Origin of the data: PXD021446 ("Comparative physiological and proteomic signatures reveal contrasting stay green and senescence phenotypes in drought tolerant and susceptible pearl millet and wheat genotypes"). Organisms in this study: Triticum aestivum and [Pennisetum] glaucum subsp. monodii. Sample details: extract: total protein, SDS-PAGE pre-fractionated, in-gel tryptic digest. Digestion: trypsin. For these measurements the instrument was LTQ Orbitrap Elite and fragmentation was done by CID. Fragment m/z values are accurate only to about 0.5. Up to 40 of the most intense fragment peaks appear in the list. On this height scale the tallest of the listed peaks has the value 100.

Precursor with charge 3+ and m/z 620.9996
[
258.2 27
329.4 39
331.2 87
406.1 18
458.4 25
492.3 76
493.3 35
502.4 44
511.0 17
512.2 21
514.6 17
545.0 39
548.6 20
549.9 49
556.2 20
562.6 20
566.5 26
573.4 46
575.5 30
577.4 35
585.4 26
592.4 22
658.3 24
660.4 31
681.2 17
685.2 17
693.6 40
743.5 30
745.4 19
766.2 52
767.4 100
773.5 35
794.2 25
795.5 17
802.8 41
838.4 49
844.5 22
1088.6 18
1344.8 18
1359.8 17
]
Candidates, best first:
  DAAAFALISEEGIAK[+43.0058]GVR, probable
PTMs: carbamylation on K15; Elemental formula: C81H133N23O27; Precursor mass error: +1.5 ppm; Bonds covered: 11 of 17; Order taken from the database: D1-A2, S9-E11, G12-I13, G16-R18
Labelled peaks: 331.2 is y3; 502.4 is y4; 573.4 is y5; 743.5 is y7; 1088.6 is y10; 545.0 is y10²⁺; 658.3 is y12²⁺; 693.6 is y13²⁺; 767.4 is y14²⁺; 802.8 is y15²⁺; 838.4 is y16²⁺; 258.2 is b3; 660.4 is b7; 773.5 is b8; 1359.8 is b14; 766.2 is b15²⁺; 592.4 is y11-H2O²⁺